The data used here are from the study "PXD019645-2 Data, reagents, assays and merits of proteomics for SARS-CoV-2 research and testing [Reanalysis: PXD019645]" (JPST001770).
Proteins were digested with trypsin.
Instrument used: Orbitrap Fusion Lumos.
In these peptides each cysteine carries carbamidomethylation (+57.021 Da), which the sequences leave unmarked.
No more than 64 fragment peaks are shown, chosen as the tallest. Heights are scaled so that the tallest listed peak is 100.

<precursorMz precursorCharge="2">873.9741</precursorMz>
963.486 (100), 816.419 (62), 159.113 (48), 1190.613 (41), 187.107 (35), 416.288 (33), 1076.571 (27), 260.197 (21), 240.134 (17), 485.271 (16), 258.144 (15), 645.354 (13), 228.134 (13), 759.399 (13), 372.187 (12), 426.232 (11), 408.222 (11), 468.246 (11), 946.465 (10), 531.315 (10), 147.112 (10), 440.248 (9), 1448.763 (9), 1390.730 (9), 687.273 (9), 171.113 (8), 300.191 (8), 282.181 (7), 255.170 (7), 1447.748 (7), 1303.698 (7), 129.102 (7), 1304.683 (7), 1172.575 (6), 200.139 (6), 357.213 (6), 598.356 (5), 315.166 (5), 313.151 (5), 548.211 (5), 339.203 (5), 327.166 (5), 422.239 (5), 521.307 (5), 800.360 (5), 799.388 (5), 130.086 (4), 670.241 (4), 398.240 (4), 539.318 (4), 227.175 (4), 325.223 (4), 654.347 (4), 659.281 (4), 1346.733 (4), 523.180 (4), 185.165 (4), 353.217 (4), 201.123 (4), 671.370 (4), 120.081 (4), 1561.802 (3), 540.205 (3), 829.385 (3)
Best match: SVIGSLNIFGNNDGVLK (prob. 99%)
Calculated monoisotopic mass: 1745.9312 Da
Precursor error: +1.4 ppm
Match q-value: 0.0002
Residues the ladder does not order: S1-V2, G14-V15
Peak assignments: y1 at 147.112; y2 at 260.197; y4 at 416.288; y5 at 531.315; y6 at 645.354; y7 at 759.399; y8 at 816.419; y9 at 963.486; y10 at 1076.571; y11 at 1190.613; y12 at 1303.698; y13 at 1390.730; y14 at 1447.748; b2 at 187.107; b3 at 300.191; b4 at 357.213; b7 at 671.370; y1-H2O at 129.102; y1-NH3 at 130.086; y8-NH3 at 799.388; y9-NH3 at 946.465; b3-H2O at 282.181; b4-H2O at 339.203; b5-H2O at 426.232; b6-H2O at 539.318; b7-NH3 at 654.347; a2 at 159.113; internal IG at 171.113; internal LN-CO at 200.139; internal SL at 201.123; internal LN at 228.134; internal IGS-H2O at 240.134; internal IGS at 258.144; internal SLN at 315.166; internal GSLN at 372.187; imm. F at 120.081; y14 isotope at 1448.763